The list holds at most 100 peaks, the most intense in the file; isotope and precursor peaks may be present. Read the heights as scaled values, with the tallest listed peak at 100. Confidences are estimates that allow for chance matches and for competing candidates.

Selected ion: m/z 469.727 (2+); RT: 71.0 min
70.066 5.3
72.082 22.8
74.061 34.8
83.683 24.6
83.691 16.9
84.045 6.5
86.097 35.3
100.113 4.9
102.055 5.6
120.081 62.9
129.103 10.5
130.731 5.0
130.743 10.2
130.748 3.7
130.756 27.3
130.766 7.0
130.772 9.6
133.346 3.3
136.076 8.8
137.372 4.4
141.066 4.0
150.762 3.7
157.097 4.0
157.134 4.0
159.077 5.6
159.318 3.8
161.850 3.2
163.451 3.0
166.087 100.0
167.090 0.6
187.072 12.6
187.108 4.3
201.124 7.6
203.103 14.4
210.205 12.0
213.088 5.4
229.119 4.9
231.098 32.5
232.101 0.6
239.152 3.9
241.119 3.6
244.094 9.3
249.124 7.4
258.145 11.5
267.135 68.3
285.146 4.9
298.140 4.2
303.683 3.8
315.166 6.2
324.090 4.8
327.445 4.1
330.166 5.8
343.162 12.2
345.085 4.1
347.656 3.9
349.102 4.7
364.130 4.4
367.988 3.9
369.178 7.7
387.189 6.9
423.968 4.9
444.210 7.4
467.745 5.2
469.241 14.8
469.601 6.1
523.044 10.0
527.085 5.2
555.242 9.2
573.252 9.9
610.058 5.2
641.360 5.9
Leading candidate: TEVGEGVTF
Conf.: very high
Alternatives: none
Elemental formula: C41H63N9O16
Theoretical neutral mass: 937.4393 Da
Backbone bonds with an ion: 6 of 8
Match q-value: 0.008
Source protein: Importin-11 (IPO11, Q9UI26)
Organism: Homo sapiens
Measured neutral mass: 937.439 Da
Stretches of unproven order: T1-E2, E5-G6
Assignments: immonium V (72.082); a1 (74.061); immonium E-18 (84.045); immonium E (102.055); immonium F (120.081); internal VG-28 (129.103); internal VG (157.097); internal GE-28 (159.077); y1 (166.087); y1+i (167.090); internal GE (187.072); internal VT (201.124); a2 (203.103); b2-18 (213.088); internal EV (229.119); b2 (231.098); b2+i (232.101); internal GEG (244.094); y2-18 (249.124); internal GVT (258.145); y2 (267.135); b3 (330.166); internal VGEG (343.162); b4-18 (369.178); b4 (387.189); b6-18 (555.242); b6 (573.252)

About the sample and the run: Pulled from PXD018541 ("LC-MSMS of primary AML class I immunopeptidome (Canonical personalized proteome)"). Derived from Homo sapiens. The sample: material: xenograft tumor from NSG mouse; clinical group: acute myeloid leukemia; extract: MHC class I peptides. Digestion enzyme: none used. Acquired on Q Exactive HF.